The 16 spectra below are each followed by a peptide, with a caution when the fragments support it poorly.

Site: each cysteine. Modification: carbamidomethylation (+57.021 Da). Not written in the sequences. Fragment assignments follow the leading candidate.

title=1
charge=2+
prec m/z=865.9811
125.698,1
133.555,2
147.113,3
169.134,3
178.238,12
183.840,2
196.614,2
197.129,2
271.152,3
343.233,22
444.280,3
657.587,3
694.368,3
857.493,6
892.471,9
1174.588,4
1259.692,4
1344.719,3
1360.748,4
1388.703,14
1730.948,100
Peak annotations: y1 +K (147.113); y3 +PV (343.233); y4 +T (444.280); b2 +(+43.01)-AR (271.152); b6 (694.368); b8 +PT (892.471); b11 +PAN (1174.588); b13 +IT (1388.703); parent (1730.948)
Rank 1: (+43.01)-ARPPTQPTPANITPVK
Conf.: very low, 35%

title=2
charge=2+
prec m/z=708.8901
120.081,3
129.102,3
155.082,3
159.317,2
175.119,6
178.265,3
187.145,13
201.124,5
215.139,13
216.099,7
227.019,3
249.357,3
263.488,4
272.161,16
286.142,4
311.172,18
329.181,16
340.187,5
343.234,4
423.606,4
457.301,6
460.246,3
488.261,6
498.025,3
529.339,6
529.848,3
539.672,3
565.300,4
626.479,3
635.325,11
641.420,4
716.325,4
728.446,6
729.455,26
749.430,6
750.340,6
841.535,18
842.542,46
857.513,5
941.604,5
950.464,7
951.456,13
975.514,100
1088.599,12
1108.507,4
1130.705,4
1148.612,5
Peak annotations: y4 (565.300); y8 (975.514); y8++ (488.261); y9 +L (1088.599); b2 +IS (201.124); b3 +Q (329.181); y1-H2O (129.102); b3-H2O (311.172); internal LAS (272.161); internal LPE (340.187); internal PELASW(+31.99) (716.325)
Rank 1: ISQLPELASW(+31.99)IK
Conf.: low, 40%

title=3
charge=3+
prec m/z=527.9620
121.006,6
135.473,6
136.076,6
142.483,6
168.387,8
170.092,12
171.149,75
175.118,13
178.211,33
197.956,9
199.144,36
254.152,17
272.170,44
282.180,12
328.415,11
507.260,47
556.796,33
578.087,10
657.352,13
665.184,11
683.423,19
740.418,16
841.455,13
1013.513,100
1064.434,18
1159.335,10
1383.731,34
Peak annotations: y1 +R (175.118); y7 (740.418); y8 +T (841.455); y10 +GN(+0.98) (1013.513); y10++ (507.260); y11++ +V (556.796); y14 +ASL (1383.731); b2 +VV (199.144); a2 (171.149)
Rank 1: VVASLVGN(+0.98)TATAGHKR
Conf.: fairly high, 85%
Share of listed intensity explained: 59%
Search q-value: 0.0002

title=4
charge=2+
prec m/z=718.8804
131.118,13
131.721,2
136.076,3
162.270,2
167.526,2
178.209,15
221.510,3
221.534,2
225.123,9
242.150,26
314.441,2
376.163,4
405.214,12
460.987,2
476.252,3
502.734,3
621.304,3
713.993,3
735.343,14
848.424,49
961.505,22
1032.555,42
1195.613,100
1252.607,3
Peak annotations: y4 (621.304); y5 +N (735.343); y6 +L (848.424); y7 +I (961.505); y8 +A (1032.555); y9 +Y (1195.613); b2 +IQ (242.150); b3 +Y (405.214); b4 +A (476.252); y2-NH3 (376.163); b2-NH3 (225.123); Y immonium (136.076)
Rank 1: IQYAILNEVW(+31.99)R
Conf.: fairly high, 85%
Share of listed intensity explained: 85%
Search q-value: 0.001

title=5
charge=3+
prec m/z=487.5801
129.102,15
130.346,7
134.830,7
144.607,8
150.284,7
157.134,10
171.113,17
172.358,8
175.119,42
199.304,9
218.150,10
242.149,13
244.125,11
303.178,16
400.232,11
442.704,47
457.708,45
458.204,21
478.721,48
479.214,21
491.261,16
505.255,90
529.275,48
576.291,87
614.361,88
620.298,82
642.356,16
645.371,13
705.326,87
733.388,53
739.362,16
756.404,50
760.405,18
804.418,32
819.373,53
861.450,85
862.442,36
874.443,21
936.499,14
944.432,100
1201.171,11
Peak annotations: y1 +R (175.119); y2 +Q (303.178); y3 +W(+15.99) (505.255); y4 +A (576.291); y5 +E (705.326); y6 +N (819.373); b3 +RKD (400.232); b4 +E (529.275); b5 +L (642.356); b6 +N (756.404); a5 (614.361)
Rank 1: RKDELNEAW(+15.99)QR
Conf.: fairly high, 90%
Share of listed intensity explained: 42%
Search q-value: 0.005

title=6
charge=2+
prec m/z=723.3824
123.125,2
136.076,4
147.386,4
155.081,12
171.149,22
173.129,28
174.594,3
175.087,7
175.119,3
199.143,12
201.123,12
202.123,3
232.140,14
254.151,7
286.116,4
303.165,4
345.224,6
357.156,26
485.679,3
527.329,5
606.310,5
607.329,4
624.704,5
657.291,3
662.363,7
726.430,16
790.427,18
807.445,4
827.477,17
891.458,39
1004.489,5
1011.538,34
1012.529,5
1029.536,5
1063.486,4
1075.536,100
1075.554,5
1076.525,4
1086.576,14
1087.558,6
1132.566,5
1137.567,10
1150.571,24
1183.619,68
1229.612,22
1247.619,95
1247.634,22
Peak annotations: y1 +R (175.119); y2 +G (232.140); y3 +I (345.224); y10 (1150.571); y11 +P (1247.619); b2 +VV (199.143); y9-H2O (1075.536); y9-NH3 (1076.525); y10-H2O (1132.566); y11-H2O (1229.612); a2 (171.149); internal PG (155.081); internal VPG (254.151)
Rank 1: VVPGWTQAM(+31.99)VIGR
Conf.: medium, 75%
Also possible: VVPGW(+31.99)TQAMVIGR, very low, 10%
The site of the modification is ambiguous.

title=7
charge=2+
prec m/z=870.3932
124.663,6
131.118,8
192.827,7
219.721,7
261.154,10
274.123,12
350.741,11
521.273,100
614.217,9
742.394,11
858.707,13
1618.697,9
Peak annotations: y2 +NK (261.154); y4 +PY (521.273); b2 +IC (274.123)
Rank 1: ICGEENIECIPYNK isolated at M+1
Conf.: low, 60%

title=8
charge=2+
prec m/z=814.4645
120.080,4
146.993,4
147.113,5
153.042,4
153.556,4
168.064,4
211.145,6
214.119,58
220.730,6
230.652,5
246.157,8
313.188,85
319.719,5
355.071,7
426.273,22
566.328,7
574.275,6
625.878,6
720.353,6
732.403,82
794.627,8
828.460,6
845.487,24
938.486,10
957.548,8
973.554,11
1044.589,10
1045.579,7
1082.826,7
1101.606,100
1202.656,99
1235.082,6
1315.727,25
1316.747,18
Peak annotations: y2 +AR (246.157); y6 (732.403); y7 +I (845.487); y8 +Q (973.554); y9 +A (1044.589); y10 +G (1101.606); y11 +T (1202.656); y12 +L (1315.727); b2 +(+43.01)-AV (214.119); b3 +V (313.188); b4 +L (426.273); y7-NH3 (828.460); b6-H2O (566.328); internal IP (211.145); F immonium (120.080)
Rank 1: (+43.01)-AVVLTGAQIPIFEAR
Conf.: fairly high, 85%
Share of listed intensity explained: 81%
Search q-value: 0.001

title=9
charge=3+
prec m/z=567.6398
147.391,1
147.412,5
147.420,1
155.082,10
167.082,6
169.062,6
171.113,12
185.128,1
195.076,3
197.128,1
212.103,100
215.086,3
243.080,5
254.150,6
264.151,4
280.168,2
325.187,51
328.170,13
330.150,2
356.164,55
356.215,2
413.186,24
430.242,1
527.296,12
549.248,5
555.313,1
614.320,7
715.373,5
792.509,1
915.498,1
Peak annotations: y4 (430.242); y5 +P (527.296); y5++ (264.151); y6 +S (614.320); y7 +T (715.373); y9 +SL (915.498); b2 +LA (185.128); b5 +IQE (555.313)
Rank 1: LAIQEMVSLTSPSAPR isolated at M+1
Conf.: fairly high, 90%
Share of listed intensity explained: 9%
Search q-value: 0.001

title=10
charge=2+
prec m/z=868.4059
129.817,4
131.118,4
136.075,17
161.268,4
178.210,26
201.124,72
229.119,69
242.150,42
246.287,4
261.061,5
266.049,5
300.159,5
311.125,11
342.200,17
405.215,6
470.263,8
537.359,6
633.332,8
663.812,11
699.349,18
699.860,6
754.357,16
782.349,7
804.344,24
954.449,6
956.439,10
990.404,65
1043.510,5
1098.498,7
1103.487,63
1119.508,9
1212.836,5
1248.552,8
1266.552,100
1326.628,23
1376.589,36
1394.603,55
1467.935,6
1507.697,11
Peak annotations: y2 +YE (311.125); y6 (782.349); y8 +AD(+21.98) (990.404); y9 +I (1103.487); y10 +Y (1266.552); y11 +Q (1394.603); y12 +I (1507.697); y12++ (754.357); b2 +DI (229.119); b3 +I (342.200); b4 +Q (470.263); b5 +Y (633.332); b8 +IAD(+21.98) (954.449); b11 +KED (1326.628); b11++ (663.812); y10-H2O (1248.552); y11-H2O (1376.589); a2 (201.124); internal IQ (242.150); internal IQY (405.215); Y immonium (136.075)
Rank 1: DIIQYIADKEDVYE, carrying a sodium ion in place of a proton (+21.982 Da) at an undetermined site
Conf.: fairly high, 90%

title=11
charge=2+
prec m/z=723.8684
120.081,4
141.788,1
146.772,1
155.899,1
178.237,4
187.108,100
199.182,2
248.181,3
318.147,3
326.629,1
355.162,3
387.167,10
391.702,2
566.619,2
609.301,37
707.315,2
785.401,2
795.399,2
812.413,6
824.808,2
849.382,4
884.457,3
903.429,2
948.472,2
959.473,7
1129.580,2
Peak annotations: y2 +PA (187.108); y3 +M (318.147); b8 (812.413); b9 +F (959.473); b11 +VA (1129.580); b8-NH3 (795.399); a2 (199.182); F immonium (120.081)
Rank 1: LIGDGNLEFVAMPA
Conf.: medium, 80%

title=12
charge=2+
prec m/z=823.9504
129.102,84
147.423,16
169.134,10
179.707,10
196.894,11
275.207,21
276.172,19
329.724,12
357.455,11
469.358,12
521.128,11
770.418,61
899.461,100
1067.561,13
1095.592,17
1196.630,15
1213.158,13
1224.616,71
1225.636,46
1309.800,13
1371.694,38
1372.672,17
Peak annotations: y2 +KK (275.207); b7 (770.418); b8 +E (899.461); b10 +PV (1095.592); b11 +E (1224.616); b12 +F (1371.694); y1-H2O (129.102); a11 (1196.630); internal FK (276.172)
Rank 1: RIQSLGDEPVEFKK isolated at M+1
Conf.: fairly high, 90%
Share of listed intensity explained: 68%
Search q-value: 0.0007

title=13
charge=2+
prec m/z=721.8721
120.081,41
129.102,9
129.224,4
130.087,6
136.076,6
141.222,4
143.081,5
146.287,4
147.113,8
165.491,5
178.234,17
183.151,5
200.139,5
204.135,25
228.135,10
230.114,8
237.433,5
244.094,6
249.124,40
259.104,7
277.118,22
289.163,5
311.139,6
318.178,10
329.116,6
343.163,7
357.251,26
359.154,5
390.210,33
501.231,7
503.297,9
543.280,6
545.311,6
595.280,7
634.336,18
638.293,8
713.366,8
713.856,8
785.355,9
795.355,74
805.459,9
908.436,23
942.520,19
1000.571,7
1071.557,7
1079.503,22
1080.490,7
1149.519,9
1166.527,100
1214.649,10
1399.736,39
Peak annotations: y1 +K (147.113); y2 +G (204.135); y3 +N (318.178); y5 +NL (545.311); y7 +FI (805.459); y8 +H (942.520); y9 +E (1071.557); b1 +(+43.01)-V (143.081); b4 +TQE (501.231); b5 +H (638.293); b6 +F (785.355); y1-H2O (129.102); y1-NH3 (130.087); parent-NH3++ (713.366); F immonium (120.081)
Rank 1: (+43.01)-VTQEHFINLNGK
Conf.: fairly high, 85%
Share of listed intensity explained: 24%
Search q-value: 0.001

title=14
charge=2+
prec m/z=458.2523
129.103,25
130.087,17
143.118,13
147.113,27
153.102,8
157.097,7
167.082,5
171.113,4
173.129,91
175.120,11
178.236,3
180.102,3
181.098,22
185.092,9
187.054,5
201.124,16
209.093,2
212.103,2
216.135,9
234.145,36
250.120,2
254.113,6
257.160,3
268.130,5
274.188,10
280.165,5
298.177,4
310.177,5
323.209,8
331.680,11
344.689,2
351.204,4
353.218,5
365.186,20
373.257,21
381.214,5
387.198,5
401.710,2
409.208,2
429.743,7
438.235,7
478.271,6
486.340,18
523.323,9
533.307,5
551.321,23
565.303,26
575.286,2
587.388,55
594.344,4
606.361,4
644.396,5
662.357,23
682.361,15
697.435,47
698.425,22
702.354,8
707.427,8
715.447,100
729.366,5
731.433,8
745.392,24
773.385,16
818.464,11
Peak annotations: y1 +K (147.113); y2 +S (234.145); y3 +M (365.186); y4 +I (478.271); y5 +S (565.303); y6 +P (662.357); y6++ (331.680); y7 +T(-18.01) (745.392); y8++ +I (429.743); b2 +GI (171.113); b4 +T(-18.01)P (351.204); b5 +S (438.235); b6 +I (551.321); b7 +M (682.361); y1-H2O (129.103); y1-NH3 (130.087); y2-H2O (216.135); b2-H2O (153.102); b6-H2O (533.307); a2 (143.118); a4 (323.209); a6 (523.323); internal T(-18.01)PS-H2O (250.120); internal T(-18.01)PS (268.130); internal PSI-H2O (280.165); internal PSI (298.177); internal IT(-18.01)PS (381.214)
Rank 1: GIT(-18.01)PSIMSK
Conf.: fairly high, 90%
Share of listed intensity explained: 39%
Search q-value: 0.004

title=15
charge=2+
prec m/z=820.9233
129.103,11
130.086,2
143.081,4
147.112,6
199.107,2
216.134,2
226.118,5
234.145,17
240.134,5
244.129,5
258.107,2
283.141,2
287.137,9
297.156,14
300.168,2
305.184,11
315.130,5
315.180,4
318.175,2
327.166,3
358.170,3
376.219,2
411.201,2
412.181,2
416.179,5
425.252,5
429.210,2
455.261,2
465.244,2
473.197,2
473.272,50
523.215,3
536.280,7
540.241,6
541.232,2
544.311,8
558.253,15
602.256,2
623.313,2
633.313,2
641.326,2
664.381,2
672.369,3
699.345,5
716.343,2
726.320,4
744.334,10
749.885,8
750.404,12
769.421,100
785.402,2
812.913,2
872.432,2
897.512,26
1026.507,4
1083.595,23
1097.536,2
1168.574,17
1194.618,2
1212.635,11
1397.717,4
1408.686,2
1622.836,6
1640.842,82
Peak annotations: y1 +K (147.112); y2 +S (234.145); y3 +A (305.184); y4 +A (376.219); y5 +P (473.272); y6 +A (544.311); y8 +GA (672.369); y9 +P (769.421); y10 +K (897.512); y11 +W (1083.595); y12 +E (1212.635); y14 +GQ (1397.717); y15++ +T (749.885); y16++ +A (785.402); b2 +AA (143.081); b3 +T (244.129); b5 +GQ (429.210); b6 +E (558.253); b7 +W (744.334); b8 +K (872.432); b10 +PG (1026.507); b11 +A (1097.536); b12 +A (1168.574); b13++ +P (633.313); y1-H2O (129.103); y1-NH3 (130.086); y5-H2O (455.261); y12-H2O (1194.618); b3-H2O (226.118); b4-H2O (283.141); b5-H2O (411.201); b5-NH3 (412.181); b6-H2O (540.241); b6-NH3 (541.232); b7-H2O (726.320); a3 (216.134); parent (1640.842); internal AAP (240.134); internal QE (258.107); internal TGQ (287.137); internal PGAA (297.156); internal GQE (315.130); internal WK (315.180); internal PAAS (327.166); internal ATGQ (358.170); internal TGQE (416.179); internal PGAAPA (465.244)
Rank 1: AATGQEWKPGAAPAASK
Conf.: high, 99%
Share of listed intensity explained: 90%
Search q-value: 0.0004

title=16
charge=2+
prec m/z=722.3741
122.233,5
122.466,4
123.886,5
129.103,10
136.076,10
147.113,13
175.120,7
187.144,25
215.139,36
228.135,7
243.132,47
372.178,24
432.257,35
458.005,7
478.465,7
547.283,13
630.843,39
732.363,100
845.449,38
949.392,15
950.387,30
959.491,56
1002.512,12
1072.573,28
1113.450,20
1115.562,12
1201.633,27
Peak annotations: y1 +R (175.120); y4 +GIS (432.257); y5 +N(+0.98) (547.283); y7 +GQ (732.363); y8 +L (845.449); y9 +N (959.491); y10 +L (1072.573); b2 +LE (243.132); b3 +E (372.178); a2 (215.139); internal LN (228.135)
Rank 1: LEELNLGQN(+0.98)GISR
Conf.: high, 99%
Share of listed intensity explained: 62%
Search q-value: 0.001

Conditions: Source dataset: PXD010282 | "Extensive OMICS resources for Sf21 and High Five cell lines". The study's record names Spodoptera frugiperda and Trichoplusia ni. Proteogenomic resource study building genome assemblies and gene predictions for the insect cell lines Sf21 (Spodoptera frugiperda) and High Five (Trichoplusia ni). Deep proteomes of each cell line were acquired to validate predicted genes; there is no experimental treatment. The protease here was trypsin. Fragments with a clear isotope pattern were recalculated as singly charged ions.